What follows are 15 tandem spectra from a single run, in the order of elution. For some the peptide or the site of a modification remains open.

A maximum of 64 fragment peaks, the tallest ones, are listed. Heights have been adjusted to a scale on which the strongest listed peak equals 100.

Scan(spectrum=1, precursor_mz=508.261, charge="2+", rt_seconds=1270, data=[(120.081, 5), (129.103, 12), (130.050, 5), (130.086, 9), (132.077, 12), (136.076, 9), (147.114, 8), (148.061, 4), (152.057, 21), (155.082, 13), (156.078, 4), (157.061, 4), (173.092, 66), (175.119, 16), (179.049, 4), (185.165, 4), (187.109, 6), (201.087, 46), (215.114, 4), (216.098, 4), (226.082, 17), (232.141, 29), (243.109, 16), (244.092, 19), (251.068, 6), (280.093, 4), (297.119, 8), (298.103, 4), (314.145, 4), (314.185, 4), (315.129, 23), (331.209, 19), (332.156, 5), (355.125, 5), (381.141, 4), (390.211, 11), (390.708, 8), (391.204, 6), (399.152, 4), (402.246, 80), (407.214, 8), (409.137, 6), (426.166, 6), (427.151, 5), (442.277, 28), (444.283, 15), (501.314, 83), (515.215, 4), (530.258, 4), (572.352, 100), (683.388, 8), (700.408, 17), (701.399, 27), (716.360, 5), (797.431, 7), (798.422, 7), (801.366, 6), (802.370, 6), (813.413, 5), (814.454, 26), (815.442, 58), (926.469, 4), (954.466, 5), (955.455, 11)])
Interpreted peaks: a2 = 173.092, y1 = 175.119, b2 = 201.087, y2-NH3 = 215.114, internal EN-CO = 216.098, internal EN-H2O = 226.082, y2 = 232.141, internal EN = 244.092, b3-H2O = 297.119, b3-NH3 = 298.103, y3-NH3 = 314.185, b3 = 315.129, y3 = 331.209, y4 = 402.246, b4-H2O = 426.166, b4-NH3 = 427.151, y5 = 501.314, b5 = 515.215, y6 = 572.352, y7 = 701.399, y8 = 815.442, y9-H2O = 926.469
Suggested sequence: AENQ(deam)AVAVGR, 90%; AEN(deam)QAVAVGR, 5%
The doubt is over which residue is modified.
Molecular formula: C41H70N14O16

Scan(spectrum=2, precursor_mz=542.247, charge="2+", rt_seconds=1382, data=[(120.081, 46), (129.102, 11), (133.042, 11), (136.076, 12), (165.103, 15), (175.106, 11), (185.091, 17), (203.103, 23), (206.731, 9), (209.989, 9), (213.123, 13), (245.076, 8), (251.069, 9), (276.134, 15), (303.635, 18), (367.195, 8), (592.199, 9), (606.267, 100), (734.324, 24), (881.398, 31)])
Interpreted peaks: Imm-F = 120.081, Imm-C(cam) = 133.042, a2 = 175.106, b2-H2O = 185.091, b2 = 203.103, internal FQ = 276.134, y5²⁺ = 303.635, y5 = 606.267, y6 = 734.324, y7 = 881.398
Suggested sequence: TTFQPC(cam)SSR, 80%; none of these, 20%

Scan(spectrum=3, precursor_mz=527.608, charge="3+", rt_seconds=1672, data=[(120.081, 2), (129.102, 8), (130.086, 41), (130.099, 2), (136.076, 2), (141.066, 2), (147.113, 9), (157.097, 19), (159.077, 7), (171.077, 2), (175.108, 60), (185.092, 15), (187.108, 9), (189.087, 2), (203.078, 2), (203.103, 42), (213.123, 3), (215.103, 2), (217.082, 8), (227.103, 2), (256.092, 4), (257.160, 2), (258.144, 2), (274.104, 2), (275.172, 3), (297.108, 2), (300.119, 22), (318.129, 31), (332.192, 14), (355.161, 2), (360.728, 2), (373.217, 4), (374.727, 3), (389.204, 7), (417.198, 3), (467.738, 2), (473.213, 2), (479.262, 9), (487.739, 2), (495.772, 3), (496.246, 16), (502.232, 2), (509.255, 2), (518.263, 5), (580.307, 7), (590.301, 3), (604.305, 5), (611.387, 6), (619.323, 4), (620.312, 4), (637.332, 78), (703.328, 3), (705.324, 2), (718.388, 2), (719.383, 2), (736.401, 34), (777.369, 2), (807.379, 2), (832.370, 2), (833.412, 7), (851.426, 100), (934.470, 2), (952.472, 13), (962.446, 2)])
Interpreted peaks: y1-H2O = 129.102, y1-NH3 = 130.086, y1 = 147.113, y3²⁺ = 187.108, y2-H2O = 258.144, b6²⁺ = 374.727, b11²⁺ = 604.305, b5 = 611.387, y7 = 703.328, y8 = 832.370
Suggested sequence: IRDILHEGSGEPEK at M+1, 70%; none of these, 30%

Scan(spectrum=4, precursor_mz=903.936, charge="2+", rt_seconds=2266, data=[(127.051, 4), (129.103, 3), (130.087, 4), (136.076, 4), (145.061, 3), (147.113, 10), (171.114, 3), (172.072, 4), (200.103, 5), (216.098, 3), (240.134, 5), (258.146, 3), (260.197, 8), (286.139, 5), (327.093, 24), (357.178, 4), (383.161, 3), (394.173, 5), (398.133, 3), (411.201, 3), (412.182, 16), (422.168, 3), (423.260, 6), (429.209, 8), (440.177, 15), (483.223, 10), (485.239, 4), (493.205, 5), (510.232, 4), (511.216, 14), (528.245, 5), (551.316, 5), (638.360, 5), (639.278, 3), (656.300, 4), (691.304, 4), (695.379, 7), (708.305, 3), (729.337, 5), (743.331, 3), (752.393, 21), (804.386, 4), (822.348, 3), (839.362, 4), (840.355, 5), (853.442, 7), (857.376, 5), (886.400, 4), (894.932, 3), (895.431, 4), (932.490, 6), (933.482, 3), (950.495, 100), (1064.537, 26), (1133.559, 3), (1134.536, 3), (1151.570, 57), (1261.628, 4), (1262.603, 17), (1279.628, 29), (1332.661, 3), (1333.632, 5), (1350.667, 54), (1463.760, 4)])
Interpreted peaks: internal GS-H2O = 127.051, y1-H2O = 129.103, y1-NH3 = 130.087, Imm-Y = 136.076, internal GS = 145.061, y1 = 147.113, internal GI = 171.114, b2 = 172.072, internal AQ = 200.103, internal QS = 216.098, y2 = 260.197, internal N(deam)GI = 286.139, b4-NH3 = 327.093, internal N(deam)GIA = 357.178, y3 = 423.260, b5-NH3 = 440.177, b6-H2O = 510.232, b6-NH3 = 511.216, b6 = 528.245, y4 = 551.316, b7-NH3 = 639.278, b7 = 656.300, y6 = 695.379, b8 = 743.331, y7 = 752.393, b9-H2O = 839.362, b9-NH3 = 840.355, y8 = 853.442, b9 = 857.376, parent-H2O²⁺ = 894.932, parent-H2O²⁺ 13C = 895.431, y9-H2O = 932.490, y9 = 950.495, y10 = 1064.537, y11-H2O = 1133.559, y11-NH3 = 1134.536, y11 = 1151.570, y12-H2O = 1261.628, y12-NH3 = 1262.603, y12 = 1279.628, y13-H2O = 1332.661, y13-NH3 = 1333.632, y13 = 1350.667, y14 = 1463.760
Suggested sequence: GNN(deam)GIAQSNPTGGSQYLK, 90%
Molecular formula: C75H119N23O29

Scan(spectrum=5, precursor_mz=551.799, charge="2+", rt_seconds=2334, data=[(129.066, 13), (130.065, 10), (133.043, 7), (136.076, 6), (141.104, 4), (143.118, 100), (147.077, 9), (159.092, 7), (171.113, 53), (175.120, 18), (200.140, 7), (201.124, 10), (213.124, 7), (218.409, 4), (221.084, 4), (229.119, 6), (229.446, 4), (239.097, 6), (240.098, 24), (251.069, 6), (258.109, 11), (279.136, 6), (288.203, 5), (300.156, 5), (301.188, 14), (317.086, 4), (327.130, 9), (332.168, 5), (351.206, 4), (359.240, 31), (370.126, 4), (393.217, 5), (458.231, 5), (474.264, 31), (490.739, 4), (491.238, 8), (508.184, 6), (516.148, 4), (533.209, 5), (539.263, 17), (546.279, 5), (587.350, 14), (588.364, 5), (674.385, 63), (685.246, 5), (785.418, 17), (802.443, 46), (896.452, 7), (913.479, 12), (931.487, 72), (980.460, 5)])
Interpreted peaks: a2 = 143.118, b2 = 171.113, y1 = 175.120, internal SL = 201.124, internal VE = 229.119, internal EQ-H2O = 240.098, internal EQ = 258.109, y2 = 288.203, b3 = 300.156, y3 = 359.240, y7-NH3²⁺ = 393.217, y4 = 474.264, y5 = 587.350, y6 = 674.385, y7-NH3 = 785.418, y7 = 802.443, y8-H2O = 913.479, y8 = 931.487
Suggested sequence: AVEQSLDAIR at M+1, 99%
Molecular formula: C46H80N14O17

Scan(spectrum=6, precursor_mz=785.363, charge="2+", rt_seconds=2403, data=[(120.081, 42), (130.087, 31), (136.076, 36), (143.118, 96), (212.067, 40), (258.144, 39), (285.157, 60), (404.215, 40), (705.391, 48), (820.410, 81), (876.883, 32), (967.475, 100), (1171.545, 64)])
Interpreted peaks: Imm-F = 120.081, y1-NH3 = 130.087, a2 = 143.118, y2-H2O = 258.144, b3 = 285.157, y3 = 404.215, y6 = 705.391, y7 = 820.410, y8 = 967.475, y10 = 1171.545
Suggested sequence: GINNGM(ox)FDSTLQEK, 90%
Molecular formula: C65H104N18O25S

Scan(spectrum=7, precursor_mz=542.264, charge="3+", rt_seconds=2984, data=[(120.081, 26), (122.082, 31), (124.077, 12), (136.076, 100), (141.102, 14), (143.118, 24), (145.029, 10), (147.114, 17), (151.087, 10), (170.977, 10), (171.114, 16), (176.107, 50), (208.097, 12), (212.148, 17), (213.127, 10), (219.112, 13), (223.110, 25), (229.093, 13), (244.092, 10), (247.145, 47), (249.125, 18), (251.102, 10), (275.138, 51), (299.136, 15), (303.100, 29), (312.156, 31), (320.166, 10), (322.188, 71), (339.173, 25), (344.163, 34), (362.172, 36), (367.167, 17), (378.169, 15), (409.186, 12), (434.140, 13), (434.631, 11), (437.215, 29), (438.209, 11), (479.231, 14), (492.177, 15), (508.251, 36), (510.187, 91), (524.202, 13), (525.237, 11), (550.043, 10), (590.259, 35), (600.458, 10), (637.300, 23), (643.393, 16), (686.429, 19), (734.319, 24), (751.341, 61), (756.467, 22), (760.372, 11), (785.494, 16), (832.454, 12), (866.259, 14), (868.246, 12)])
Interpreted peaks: Imm-F = 120.081, Imm-Y = 136.076, a2 = 143.118, b2 = 171.114, y3²⁺ = 219.112, internal PNS = 299.136, y2 = 322.188, y6-H2O²⁺ = 367.167, y3 = 437.215, y4 = 508.251, internal PNSGAY = 590.259, y5 = 637.300, y6-NH3 = 734.319, y6 = 751.341, b8 = 760.372
Suggested sequence: VAPNSGAYLNEADFR at M+1, 99%
Molecular formula: C71H106N20O24

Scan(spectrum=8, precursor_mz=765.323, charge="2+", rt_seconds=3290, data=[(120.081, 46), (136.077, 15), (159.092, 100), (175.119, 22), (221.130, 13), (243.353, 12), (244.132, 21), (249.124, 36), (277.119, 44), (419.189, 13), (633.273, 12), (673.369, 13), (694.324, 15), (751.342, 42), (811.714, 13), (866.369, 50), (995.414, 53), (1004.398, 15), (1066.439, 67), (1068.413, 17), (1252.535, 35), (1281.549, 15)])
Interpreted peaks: Imm-F = 120.081, Imm-W = 159.092, y1 = 175.119, a2 = 249.124, b2 = 277.119, y3 = 419.189, y5 = 694.324, y6 = 751.342, y7 = 866.369, y8 = 995.414, y9 = 1066.439, y10 = 1252.535
Suggested sequence: FEWAEDGQFEDR at M+1, 99%
Molecular formula: C68H89N17O24

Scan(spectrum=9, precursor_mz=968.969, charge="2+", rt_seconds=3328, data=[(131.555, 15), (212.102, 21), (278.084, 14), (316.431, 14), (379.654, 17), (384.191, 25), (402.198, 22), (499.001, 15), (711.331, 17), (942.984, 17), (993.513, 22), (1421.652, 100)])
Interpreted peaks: internal NP = 212.102, b4-H2O = 384.191, b4 = 402.198, y12²⁺ = 711.331, y8 = 993.513, y12 = 1421.652
Suggested sequence: ATQTLPGC(cam)NPAYLEC(cam)IK at M+1, 60%; none of these, 40%

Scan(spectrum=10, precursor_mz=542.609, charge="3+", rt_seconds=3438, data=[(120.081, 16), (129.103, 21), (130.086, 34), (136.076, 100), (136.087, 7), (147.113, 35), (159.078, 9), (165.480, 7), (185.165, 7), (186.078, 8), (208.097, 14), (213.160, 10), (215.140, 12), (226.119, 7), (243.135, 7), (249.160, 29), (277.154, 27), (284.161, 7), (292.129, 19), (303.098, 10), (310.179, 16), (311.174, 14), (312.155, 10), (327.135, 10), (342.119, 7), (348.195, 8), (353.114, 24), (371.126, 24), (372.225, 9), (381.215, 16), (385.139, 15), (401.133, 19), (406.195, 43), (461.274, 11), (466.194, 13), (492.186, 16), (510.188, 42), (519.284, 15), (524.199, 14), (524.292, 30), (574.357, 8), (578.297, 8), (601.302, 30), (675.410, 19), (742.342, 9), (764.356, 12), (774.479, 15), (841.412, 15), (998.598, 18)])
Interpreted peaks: y1-H2O = 129.103, y1-NH3 = 130.086, Imm-Y = 136.076, y1 = 147.113, internal IV-CO = 185.165, internal IV = 213.160, internal EI-CO = 215.140, internal EI = 243.135, a2 = 249.160, b2 = 277.154, internal GYA = 292.129, y2 = 310.179, y3 = 381.215, b3 = 406.195, b4 = 519.284, y5 = 601.302, y6 = 764.356
Suggested sequence: LYEIVQNYGYAYK at M+2, 99%
Molecular formula: C78H110N16O22

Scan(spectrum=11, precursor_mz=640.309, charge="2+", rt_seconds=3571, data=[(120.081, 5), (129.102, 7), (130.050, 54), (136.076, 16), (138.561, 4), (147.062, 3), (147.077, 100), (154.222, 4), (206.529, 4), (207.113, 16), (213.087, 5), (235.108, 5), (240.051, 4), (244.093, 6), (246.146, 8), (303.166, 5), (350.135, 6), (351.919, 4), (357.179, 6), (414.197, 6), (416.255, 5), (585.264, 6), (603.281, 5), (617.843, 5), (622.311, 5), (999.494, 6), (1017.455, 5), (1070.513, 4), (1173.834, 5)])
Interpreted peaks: Imm-F = 120.081, y2 = 147.077, y3 = 246.146, y4 = 303.166, b9-NH3 = 1017.455
Suggested sequence: EQFRATM(ox)PGVGA, 45%; EQFRATMP(ox)GVGA, 5%; none of these, 50%
The doubt is over which residue is modified.

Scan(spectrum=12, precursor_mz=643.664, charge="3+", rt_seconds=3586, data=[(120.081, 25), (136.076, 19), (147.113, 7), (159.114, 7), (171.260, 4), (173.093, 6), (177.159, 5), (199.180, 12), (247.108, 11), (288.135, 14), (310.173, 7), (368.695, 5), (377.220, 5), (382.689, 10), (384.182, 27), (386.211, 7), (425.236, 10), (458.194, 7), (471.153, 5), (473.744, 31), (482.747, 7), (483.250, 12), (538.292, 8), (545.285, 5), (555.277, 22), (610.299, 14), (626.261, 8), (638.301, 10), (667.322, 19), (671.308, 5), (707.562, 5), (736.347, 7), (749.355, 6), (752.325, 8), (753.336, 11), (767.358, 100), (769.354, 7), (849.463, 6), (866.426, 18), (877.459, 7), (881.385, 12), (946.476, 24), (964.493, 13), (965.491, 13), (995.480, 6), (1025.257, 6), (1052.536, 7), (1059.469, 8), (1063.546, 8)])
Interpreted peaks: Imm-F = 120.081, Imm-Y = 136.076, y1 = 147.113, y2 = 310.173, b7²⁺ = 382.689, y7²⁺ = 384.182, b9-H2O²⁺ = 473.744, b9²⁺ = 482.747, y9²⁺ = 483.250, y5 = 555.277, b5 = 610.299, b6 = 667.322, y7-H2O = 749.355, y7 = 767.358, a8 = 849.463, y8 = 866.426, b8 = 877.459, b9-H2O = 946.476, b9 = 964.493, y9 = 965.491, y10 = 1052.536, b10 = 1063.546
Suggested sequence: PFHDIGPLSVVPDSGTYK, 99%
Molecular formula: C89H133N21O27

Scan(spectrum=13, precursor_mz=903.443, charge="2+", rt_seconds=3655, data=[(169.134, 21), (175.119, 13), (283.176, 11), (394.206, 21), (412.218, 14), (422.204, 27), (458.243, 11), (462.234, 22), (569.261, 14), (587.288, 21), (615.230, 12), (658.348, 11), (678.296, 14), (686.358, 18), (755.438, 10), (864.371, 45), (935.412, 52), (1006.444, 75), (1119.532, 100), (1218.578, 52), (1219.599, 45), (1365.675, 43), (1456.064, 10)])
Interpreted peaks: y1 = 175.119, b5-H2O = 422.204, y4 = 462.234, b6-H2O = 569.261, b6 = 587.288, y6 = 678.296, b7 = 686.358, y8 = 864.371, y9 = 935.412, y10 = 1006.444, y11 = 1119.532, y12 = 1218.578, y13 = 1365.675
Suggested sequence: EGGPVFVIAAGETDATDR at M+1, 99%
Molecular formula: C77H121N21O29

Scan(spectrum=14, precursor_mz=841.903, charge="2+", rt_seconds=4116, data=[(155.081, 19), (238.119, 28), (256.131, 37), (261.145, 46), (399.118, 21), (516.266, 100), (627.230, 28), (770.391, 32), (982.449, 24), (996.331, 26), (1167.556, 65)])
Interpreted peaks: internal PG = 155.081, internal PGT-H2O = 238.119, internal PGT = 256.131, y2 = 261.145, y5 = 516.266, b8 = 770.391, b10 = 982.449, b12 = 1167.556
Suggested sequence: LGIWAGGDPDNAPGTIE, 90%
Molecular formula: C74H111N19O26

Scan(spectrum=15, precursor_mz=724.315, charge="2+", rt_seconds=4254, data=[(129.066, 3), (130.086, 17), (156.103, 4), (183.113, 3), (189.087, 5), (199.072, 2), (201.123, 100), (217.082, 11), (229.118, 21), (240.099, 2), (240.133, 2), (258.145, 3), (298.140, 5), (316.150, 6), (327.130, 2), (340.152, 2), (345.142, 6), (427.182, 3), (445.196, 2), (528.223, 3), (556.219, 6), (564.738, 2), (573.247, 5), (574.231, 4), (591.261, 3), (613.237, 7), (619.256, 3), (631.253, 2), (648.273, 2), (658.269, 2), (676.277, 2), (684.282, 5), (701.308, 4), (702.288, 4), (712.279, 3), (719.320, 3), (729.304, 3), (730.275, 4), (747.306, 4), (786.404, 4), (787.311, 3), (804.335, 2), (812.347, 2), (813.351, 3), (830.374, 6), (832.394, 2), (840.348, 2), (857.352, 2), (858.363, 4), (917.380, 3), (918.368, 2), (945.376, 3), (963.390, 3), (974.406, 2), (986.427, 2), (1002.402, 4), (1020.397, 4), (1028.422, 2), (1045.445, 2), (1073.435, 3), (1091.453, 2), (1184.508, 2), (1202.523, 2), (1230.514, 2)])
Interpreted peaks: no assignments
Suggested sequence: unknown

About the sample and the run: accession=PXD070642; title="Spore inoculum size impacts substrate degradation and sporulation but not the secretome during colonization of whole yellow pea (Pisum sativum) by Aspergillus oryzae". Species in the dataset: Lathyrus oleraceus and Aspergillus oryzae RIB40. The study asks how spore inoculum size affects solid-state fermentation of whole yellow pea by Aspergillus oryzae, grown for 7 days. Aqueous extracts of colonized peas from different inoculum sizes were compared by secretome proteomics, alongside enzyme assays, colonization, biomass loss and sporulation. Sample details: material: aqueous extract of colonized pea; time: 7 days; medium: whole yellow pea (solid-state fermentation). The digesting enzyme was trypsin. Instrument = Orbitrap Exploris 480.